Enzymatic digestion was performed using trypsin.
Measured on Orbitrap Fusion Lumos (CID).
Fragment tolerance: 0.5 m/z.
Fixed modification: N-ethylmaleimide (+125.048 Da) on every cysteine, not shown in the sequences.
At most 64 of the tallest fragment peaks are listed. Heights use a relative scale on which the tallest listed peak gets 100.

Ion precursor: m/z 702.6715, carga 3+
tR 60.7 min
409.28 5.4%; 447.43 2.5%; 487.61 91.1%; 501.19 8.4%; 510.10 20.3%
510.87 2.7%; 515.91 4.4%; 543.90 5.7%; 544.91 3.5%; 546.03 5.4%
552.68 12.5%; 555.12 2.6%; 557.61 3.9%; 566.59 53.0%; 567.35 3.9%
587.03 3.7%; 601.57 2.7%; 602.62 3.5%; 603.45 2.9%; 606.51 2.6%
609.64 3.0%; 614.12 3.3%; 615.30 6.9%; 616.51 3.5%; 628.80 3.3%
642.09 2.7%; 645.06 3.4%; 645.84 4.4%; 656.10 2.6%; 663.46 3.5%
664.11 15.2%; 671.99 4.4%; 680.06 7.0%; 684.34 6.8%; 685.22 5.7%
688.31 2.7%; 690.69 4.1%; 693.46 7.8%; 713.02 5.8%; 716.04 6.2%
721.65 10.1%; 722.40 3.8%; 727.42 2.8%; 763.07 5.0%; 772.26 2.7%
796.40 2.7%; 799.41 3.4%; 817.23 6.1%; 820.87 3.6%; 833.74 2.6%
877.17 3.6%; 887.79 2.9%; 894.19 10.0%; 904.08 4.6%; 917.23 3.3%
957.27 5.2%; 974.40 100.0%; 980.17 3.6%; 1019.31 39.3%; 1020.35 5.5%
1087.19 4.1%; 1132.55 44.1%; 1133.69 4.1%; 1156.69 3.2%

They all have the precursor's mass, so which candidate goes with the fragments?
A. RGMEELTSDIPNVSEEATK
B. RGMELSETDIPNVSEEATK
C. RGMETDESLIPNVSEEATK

Which one? A, RGMEELTSDIPNVSEEATK. A count of matched b and y ions gives 23 for A, 20 for B and 18 for C.

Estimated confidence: confident
Peak assignments: 487.61: y9++, 501.19: b9-H2O++, 510.10: b9++, 566.59: b10++, 664.11: y6, 721.65: b13++, 817.23: b7, 877.17: y8, 894.19: b16++, 974.40: y9, 1019.31: b9, 1020.35: b9 isotope, 1132.55: b10, 1133.69: b10 isotope